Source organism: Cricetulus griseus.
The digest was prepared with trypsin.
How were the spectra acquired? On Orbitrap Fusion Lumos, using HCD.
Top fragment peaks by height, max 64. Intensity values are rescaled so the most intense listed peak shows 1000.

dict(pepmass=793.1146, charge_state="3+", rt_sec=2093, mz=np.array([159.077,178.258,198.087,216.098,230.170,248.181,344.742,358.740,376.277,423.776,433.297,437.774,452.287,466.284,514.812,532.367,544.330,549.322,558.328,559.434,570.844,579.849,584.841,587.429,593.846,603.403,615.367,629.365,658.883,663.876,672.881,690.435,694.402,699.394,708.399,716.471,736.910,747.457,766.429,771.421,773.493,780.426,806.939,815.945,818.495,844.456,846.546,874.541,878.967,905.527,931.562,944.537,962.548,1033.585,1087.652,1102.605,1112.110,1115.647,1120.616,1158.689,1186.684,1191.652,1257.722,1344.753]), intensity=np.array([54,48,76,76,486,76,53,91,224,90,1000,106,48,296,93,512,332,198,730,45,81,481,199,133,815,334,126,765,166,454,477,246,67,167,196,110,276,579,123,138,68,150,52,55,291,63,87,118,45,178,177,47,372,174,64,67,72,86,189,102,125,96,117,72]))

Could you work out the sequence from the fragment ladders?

For precursor m/z 793.1146 and charge 3+: neutral mass 2376.322 Da.

The y-ion series, read from the C-terminus, with a start of 19.018 (water plus a proton):
y1 376.277: +357.259 = K(+229.16)
y2 433.297: +57.020 = G
y3 532.367: +99.070 = V
y4 603.403: +71.036 = A
y5 690.435: +87.032 = S
y6 747.457: +57.022 = G
y7 818.495: +71.038 = A
y8 905.527: +87.032 = S
y9 962.548: +57.021 = G
y10 1033.585: +71.037 = A
y11 1120.616: +87.031 = S
y12 1191.652: +71.036 = A
Remaining mass between the last y ion and MH+: 1185.68 = a gap of unknown composition

b series (read from the N-terminus; start 1.007, a proton):
b1 587.429: +586.422 = K(+229.16) with the terminal +229.16
b2 716.471: +129.042 = E
b3 773.493: +57.022 = G
b4 874.541: +101.048 = T
b5 931.562: +57.021 = G
b7 1115.647: +184.085 = possibly P + S (order not shown)
b8 1186.684: +71.037 = A
b9 1257.722: +71.038 = A
b10 1344.753: +87.031 = S

The steps fix [TMT6plex]-K[TMT6plex]EGTG{184.085}AASAGSAGSAVGK[TMT6plex], where a mass stands for residues that they leave open.

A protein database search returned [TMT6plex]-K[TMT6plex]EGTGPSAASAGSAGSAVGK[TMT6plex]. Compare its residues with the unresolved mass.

The gap of 184.085 is PS, calculated 184.085.
Total: 2376.322 Da calculated, 2376.322 Da from the precursor.

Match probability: 0.99
Assigned peaks:
159.077: int GT
198.087: int GTG-H2O
216.098: int GTG
230.170: intact tag
358.740: b(2)(2+)
376.277: y(1)
433.297: y(2)
437.774: b(4)(2+)
466.284: b(5)(2+)
514.812: b(6)(2+)
532.367: y(3)
549.322: b(7)-H2O(2+)
558.328: b(7)(2+)
559.434: a(1)
584.841: b(8)-H2O(2+)
587.429: b(1)
593.846: b(8)(2+)
603.403: y(4)
629.365: b(9)(2+)
663.876: b(10)-H2O(2+)
672.881: b(10)(2+)
690.435: y(5)
699.394: b(11)-H2O(2+)
708.399: b(11)(2+)
716.471: b(2)
736.910: b(12)(2+)
747.457: y(6)
771.421: b(13)-H2O(2+)
773.493: b(3)
780.426: b(13)(2+)
806.939: b(14)-H2O(2+)
815.945: b(14)(2+)
818.495: y(7)
844.456: b(15)(2+)
846.546: a(4)
874.541: b(4)
878.967: b(16)-H2O(2+)
905.527: y(8)
931.562: b(5)
944.537: y(9)-H2O
962.548: y(9)
1033.585: y(10)
1087.652: a(7)
1102.605: y(11)-H2O
1115.647: b(7)
1120.616: y(11)
1158.689: a(8)
1186.684: b(8)
1191.652: y(12)
1257.722: b(9)
1344.753: b(10)